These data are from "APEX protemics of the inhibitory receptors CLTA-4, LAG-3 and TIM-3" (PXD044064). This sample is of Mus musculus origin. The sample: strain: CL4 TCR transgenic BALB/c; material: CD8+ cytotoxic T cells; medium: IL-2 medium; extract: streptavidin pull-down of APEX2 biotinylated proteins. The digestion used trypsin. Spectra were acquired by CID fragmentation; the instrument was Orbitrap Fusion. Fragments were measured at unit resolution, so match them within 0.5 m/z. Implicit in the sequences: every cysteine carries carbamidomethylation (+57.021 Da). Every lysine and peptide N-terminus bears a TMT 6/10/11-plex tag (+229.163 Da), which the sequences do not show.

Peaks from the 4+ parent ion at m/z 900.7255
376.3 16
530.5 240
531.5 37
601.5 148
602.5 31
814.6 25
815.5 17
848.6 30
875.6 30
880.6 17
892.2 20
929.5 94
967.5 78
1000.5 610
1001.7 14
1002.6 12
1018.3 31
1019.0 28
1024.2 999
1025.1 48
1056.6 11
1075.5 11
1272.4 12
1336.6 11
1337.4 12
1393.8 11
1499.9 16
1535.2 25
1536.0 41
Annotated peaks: 530.5 [y3 +PGK], 601.5 [y4 +A], 848.6 [b19(3+)], 1000.5 [b23(3+)], 1535.2 [b24(2+) +A], 1024.2 [b24(3+)], 929.5 [b12(2+) or b21(3+)], 531.5 [y3 M+1], 602.5 [y4 M+1]
Best candidate: NHKEEM[Oxidation]SQLTGQNSGDVNVEINVAPGK selected as M+1 (confidence 0.90)
Formula: C143[13C]12H255N40[15N]3O52S
Share of listed intensity explained: 83%
Bonds covered: 3 of 26
Protein match: Keratin, type I cytoskeletal 9 (KRT9, P35527)
Residues: 291-317